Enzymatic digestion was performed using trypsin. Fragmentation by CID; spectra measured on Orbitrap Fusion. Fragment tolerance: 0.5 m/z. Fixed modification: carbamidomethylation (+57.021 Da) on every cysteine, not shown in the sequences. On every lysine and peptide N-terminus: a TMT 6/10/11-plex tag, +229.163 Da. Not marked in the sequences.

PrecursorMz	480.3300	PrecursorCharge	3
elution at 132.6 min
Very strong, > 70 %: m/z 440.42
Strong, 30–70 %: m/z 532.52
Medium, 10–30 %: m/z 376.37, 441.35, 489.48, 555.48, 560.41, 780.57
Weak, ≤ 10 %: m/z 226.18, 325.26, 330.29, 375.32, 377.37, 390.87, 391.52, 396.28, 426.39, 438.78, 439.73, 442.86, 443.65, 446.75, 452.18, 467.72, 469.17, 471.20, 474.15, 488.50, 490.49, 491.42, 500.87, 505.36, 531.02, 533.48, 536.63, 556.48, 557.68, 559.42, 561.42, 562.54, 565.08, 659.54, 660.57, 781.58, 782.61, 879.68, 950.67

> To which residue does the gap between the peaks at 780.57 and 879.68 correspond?
The interval measures 99.11 and matches valine (V), residue mass 99.07.

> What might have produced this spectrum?
- LLVPQVAIK, almost certain, 99%

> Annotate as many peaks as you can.
330.29 [y4++] | 376.37 [y1] | 377.37 [y1 isotope] | 390.87 [b5++] | 440.42 [b6++] | 442.86 [y6++] | 489.48 [y2] | 490.49 [y2 isotope] | 532.52 [b8++] | 555.48 [b3] | 556.48 [b3 isotope] | 560.41 [y3] | 561.42 [y3 isotope] | 659.54 [y4] | 660.57 [y4 isotope] | 780.57 [b5] | 781.58 [b5 isotope] | 879.68 [b6] | 950.67 [b7]

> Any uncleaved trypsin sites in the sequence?
No, none.

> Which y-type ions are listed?
y1, y2, y3, y4 and y6.